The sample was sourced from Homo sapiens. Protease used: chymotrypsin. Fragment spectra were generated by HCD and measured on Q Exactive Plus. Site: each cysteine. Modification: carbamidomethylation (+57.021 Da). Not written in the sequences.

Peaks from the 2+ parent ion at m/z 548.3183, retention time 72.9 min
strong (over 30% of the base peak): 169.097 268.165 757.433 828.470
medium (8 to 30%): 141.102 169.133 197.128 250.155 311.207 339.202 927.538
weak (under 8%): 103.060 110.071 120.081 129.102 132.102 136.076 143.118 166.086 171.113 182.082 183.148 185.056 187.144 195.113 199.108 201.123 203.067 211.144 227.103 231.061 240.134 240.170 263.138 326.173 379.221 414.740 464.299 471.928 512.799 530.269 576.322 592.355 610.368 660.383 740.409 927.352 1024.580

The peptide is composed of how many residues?
The peptide is 11 residues long.

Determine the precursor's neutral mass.
Using (m/z − 1.00728) × 2, the mass is 1094.622 Da.

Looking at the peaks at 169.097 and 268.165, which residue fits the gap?
The gap comes to 99.068. The residue that fits is valine (V), residue mass 99.068.

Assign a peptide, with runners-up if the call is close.
APVAPLPRGAF, probability 99%

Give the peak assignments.
120.081 immonium F
141.102 a2
143.118 int VA-CO
166.086 y1
169.097 b2
169.133 int PV-CO
171.113 int VA
183.148 int PL-CO
197.128 int PV
211.144 int PL
240.170 a3
250.155 b3-H2O
268.165 b3
311.207 a4
339.202 b4
379.221 y7²⁺
414.740 y8²⁺
464.299 int PLPR
512.799 y10²⁺
530.269 y5-NH3
592.355 int PLPRGA
660.383 y6
740.409 y7-NH3
757.433 y7
828.470 y8
927.538 y9

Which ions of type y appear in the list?
y1, y6, y7, y8, y9 and y10.

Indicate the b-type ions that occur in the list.
b2, b3 and b4.

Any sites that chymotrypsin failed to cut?
Count: 0.

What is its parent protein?
Kelch repeat and BTB domain-containing protein 11 (KBTBD11, O94819), residues 436 to 446.